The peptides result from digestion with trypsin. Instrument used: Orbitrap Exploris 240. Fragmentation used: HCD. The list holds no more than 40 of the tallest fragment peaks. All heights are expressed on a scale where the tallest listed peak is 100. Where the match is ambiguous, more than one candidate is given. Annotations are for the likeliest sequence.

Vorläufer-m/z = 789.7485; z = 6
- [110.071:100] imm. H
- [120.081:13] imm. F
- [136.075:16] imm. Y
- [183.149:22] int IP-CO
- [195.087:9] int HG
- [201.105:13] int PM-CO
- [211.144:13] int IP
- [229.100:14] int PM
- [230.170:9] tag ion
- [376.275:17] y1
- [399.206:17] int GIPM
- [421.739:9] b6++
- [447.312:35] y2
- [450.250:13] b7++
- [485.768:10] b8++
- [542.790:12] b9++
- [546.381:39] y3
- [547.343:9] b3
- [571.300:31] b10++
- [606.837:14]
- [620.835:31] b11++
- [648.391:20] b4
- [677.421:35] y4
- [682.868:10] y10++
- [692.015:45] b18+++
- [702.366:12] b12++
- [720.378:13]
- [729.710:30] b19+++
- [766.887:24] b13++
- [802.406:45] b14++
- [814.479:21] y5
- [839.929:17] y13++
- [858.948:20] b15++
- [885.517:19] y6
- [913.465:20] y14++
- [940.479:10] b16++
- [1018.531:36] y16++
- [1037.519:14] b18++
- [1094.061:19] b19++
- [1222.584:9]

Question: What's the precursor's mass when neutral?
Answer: Neutral mass: 4732.447 Da; formula: (m/z − 1.00728) × 6.

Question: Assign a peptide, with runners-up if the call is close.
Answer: [+229.1629]-AFVTHGGANGVYEAIYHGIPMIGIPLFGEQHDNIAHMVAK[+229.1629] (confidence 99%)

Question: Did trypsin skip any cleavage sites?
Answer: The peptide contains none.

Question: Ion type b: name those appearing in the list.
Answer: b3, b4, b6, b7, b8, b9, b10, b11, b12, b13, b14, b15, b16, b18 and b19.